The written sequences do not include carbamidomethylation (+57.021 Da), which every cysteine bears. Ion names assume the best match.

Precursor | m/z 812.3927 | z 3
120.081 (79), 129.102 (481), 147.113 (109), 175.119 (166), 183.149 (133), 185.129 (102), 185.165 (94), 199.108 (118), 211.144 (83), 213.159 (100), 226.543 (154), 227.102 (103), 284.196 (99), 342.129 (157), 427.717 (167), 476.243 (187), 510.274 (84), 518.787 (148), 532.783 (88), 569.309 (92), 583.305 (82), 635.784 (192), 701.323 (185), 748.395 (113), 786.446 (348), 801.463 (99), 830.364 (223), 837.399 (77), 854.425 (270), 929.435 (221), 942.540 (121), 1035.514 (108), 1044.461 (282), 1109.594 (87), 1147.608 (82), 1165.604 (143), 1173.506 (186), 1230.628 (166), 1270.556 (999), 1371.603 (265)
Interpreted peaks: 175.119 (y1 +R); 701.323 (y5); 830.364 (y6 +E); 929.435 (y7 +V); 1044.461 (y8 +D); 1173.506 (y9 +E); 1270.556 (y10 +P); 635.784 (y10²⁺); 1371.603 (y11 +T); 854.425 (b8); 427.717 (b8²⁺); 476.243 (b9²⁺ +P); 532.783 (b10²⁺ +L); 1165.604 (b11 +T); 583.305 (b11²⁺); 837.399 (b8-NH3); 1147.608 (b11-H2O); 129.102 (a2); 183.149 (int PL-CO); 199.108 (int TP); 211.144 (int PL); 227.102 (int PE); 342.129 (int PED); 120.081 (imm. F)
Matches:
1. GVKFHNGNPLTPEDVEYSFER (confidence 99%)
PTMs: none
Formula: C109H159N29O35
Precursor error: +0.4 ppm
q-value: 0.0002
Protein match: ABC-type dipeptide transport system, periplasmic component (Ferpe_0761, H9UBI5)
Residues: 98-118
Measured neutral mass: 2434.156 Da

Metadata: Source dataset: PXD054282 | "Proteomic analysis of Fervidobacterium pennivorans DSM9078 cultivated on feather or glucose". Sample species: Fervidobacterium pennivorans DSM 9078. The sample: strain: DSM 9078; genome: CP003260. Proteins were subjected to digestion with trypsin. Measured on Orbitrap Exploris 480.